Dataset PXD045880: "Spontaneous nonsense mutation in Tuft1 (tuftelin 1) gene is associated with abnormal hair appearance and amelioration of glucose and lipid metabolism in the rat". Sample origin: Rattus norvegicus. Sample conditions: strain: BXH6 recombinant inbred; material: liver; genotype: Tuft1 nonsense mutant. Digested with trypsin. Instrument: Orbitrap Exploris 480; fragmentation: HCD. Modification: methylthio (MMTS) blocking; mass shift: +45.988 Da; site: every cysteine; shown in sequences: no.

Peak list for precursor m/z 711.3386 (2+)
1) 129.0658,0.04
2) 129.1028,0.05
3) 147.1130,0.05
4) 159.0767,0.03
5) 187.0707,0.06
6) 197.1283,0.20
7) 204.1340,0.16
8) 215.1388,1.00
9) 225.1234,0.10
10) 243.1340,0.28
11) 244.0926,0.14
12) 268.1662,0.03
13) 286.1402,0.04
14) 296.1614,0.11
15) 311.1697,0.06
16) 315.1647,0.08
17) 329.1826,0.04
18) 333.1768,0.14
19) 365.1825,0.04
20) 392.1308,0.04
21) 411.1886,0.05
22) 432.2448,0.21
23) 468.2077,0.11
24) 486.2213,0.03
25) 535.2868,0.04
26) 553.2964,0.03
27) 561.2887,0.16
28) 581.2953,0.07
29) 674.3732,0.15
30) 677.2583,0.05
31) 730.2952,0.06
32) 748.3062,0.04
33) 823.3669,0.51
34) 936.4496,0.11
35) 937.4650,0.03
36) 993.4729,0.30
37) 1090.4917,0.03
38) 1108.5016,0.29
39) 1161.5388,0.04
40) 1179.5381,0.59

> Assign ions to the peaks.
147.1130: y1, 204.1340: y2, 333.1768: y3, 432.2448: y4, 561.2887: y5, 674.3732: y6, 823.3669: y7, 936.4496: y8, 993.4729: y9, 1108.5016: y10, 1179.5381: y11, 243.1340: b2, 486.2213: b5, 748.3062: b7, 129.1028: y1-H2O, 315.1647: y3-H2O, 1090.4917: y10-H2O, 1161.5388: y11-H2O, 225.1234: b2-H2O, 296.1614: b3-H2O, 411.1886: b4-H2O, 468.2077: b5-H2O, 581.2953: b6-H2O, 730.2952: b7-H2O, 215.1388: a2, 159.0767: int(AD-CO), 187.0707: int(AD), 244.0926: int(ADG), 286.1402: int(DGL), 392.1308: int(CLE)

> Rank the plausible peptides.
EIADGLCLEVEGK
Confidence: 99%
Competing matches: nothing close